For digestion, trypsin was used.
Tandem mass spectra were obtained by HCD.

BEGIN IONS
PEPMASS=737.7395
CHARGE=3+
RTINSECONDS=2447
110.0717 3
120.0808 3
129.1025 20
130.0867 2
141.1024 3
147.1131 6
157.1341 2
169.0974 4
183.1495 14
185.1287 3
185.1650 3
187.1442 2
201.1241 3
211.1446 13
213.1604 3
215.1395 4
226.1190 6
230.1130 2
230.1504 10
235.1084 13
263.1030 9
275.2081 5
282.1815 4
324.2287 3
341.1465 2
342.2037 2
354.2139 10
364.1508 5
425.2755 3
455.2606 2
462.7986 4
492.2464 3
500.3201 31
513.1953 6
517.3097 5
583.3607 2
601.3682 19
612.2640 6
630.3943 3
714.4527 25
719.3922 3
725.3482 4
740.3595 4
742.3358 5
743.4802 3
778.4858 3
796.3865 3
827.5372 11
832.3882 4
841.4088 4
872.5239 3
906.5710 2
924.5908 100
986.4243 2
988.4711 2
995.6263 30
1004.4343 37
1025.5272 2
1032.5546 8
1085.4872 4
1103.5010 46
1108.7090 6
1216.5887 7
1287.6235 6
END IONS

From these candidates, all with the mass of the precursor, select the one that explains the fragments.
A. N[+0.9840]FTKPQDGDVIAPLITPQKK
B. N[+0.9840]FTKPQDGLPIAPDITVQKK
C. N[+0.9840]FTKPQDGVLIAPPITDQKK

A, sequence N[+0.9840]FTKPQDGDVIAPLITPQKK. Matched b and y ion counts: 18 for A, 6 for B and 7 for C.

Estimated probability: 99%
Matched peaks: immonium F = 120.0808, y1-H2O = 129.1025, y1-NH3 = 130.0867, int. AP-CO = 141.1024, y1 = 147.1131, int. IA-CO = 157.1341, int. AP = 169.0974, int. PL-CO = 183.1495, int. IA = 185.1287, int. VI-CO = 185.1650, int. IT-CO = 187.1442, int. PL = 211.1446, int. VI = 213.1604, int. IT = 215.1395, int. PQ = 226.1190, int. TK = 230.1504, a2 = 235.1084, b2 = 263.1030, y2 = 275.2081, int. IAP = 282.1815, int. PLI = 324.2287, int. PQD = 341.1465, int. KPQ = 354.2139, b3 = 364.1508, int. PLIT = 425.2755, int. TKPQ = 455.2606, y8^2+ = 462.7986, b4 = 492.2464, y4 = 500.3201, int. PQDGD = 513.1953, y5-H2O = 583.3607, y5 = 601.3682, int. PQDGDV = 612.2640, y6 = 714.4527, y7 = 827.5372, b7 = 832.3882, y8-H2O = 906.5710, y8 = 924.5908, b9-H2O = 986.4243, y9 = 995.6263, b9 = 1004.4343, b10-H2O = 1085.4872, b10 = 1103.5010, y10 = 1108.7090, b11 = 1216.5887, b12 = 1287.6235